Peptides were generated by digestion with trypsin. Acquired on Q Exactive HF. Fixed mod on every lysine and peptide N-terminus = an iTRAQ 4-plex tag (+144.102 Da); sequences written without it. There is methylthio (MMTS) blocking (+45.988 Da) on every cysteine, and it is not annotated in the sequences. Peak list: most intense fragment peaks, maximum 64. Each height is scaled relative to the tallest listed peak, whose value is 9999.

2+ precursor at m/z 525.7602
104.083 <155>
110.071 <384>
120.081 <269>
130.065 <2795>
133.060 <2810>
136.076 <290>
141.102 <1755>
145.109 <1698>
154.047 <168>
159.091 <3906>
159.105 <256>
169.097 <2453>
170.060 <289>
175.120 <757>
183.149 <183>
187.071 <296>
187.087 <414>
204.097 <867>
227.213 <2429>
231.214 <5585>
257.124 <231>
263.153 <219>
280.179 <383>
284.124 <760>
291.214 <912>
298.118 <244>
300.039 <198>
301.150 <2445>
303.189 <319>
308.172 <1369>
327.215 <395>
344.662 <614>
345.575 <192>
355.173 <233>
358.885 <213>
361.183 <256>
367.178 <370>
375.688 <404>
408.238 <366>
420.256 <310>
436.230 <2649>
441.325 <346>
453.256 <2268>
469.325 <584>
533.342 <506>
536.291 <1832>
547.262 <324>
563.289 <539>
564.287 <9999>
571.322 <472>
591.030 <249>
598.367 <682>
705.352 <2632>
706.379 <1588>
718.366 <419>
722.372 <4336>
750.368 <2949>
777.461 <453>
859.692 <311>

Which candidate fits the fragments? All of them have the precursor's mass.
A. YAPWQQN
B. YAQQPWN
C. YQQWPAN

Result: C, YQQWPAN.

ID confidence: high
Peak annotations:
133.060,y1
136.076,Y immonium
141.102,int. PA-CO
145.109,intact tag
159.091,W immonium
169.097,int. PA
187.071,y2-NH3
204.097,y2
257.124,int. QQ
280.179,a1
284.124,y3-NH3
301.150,y3
308.172,b1
355.173,int. WPA
408.238,a2
436.230,b2
536.291,a3
547.262,b3-NH3
564.287,b3
722.372,a4
750.368,b4